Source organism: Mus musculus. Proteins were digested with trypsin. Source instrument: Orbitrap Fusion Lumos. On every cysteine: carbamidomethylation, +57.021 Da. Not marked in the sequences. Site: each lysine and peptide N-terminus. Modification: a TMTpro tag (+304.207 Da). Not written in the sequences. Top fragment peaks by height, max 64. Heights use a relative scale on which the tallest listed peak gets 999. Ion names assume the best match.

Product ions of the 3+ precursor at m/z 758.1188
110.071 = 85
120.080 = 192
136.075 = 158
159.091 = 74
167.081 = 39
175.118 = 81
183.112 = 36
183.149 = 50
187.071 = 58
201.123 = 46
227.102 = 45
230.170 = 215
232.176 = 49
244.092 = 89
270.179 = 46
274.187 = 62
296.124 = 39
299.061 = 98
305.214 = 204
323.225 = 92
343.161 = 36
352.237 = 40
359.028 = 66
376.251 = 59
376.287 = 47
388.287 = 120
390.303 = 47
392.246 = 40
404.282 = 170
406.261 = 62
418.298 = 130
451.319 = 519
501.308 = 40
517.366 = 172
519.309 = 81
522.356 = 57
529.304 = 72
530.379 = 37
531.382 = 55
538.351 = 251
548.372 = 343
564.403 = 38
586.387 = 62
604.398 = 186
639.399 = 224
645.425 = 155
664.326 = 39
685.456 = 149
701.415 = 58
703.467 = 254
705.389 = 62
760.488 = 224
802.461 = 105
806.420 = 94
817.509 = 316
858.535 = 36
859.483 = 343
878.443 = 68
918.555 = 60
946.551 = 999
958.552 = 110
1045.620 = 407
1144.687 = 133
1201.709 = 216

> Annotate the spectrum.
136.075 → imm. Y
183.112 → int(LS-H2O)
187.071 → int(GE)
201.123 → int(LS)
244.092 → int(GGE)
270.179 → int(VGI)
305.214 → tag ion
343.161 → int(VGGE)
376.287 → a1
404.282 → b1
451.319 → y1
517.366 → b2
538.351 → y2
586.387 → b3-H2O
604.398 → b3
639.399 → y3
685.456 → b4-H2O
703.467 → b4
760.488 → b5
802.461 → y4
817.509 → b6
859.483 → y5
918.555 → a7
946.551 → b7
958.552 → y6
1045.620 → b8
1144.687 → b9
1201.709 → b10

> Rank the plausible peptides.
VLSVGGEVVGIVGYTSK [very high]

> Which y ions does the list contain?
y1, y2, y3, y4, y5 and y6.

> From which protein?
5'-nucleotidase (Nt5e, Q61503), residues 165 to 181; it is shared, with other genes numbering 1.

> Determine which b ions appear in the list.
b1, b2, b3, b4, b5, b6, b7, b8, b9 and b10.

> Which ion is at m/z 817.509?
The ion observed at m/z 817.509 is b6. It represents the first 6 residues (VLSVGG), charge 1+.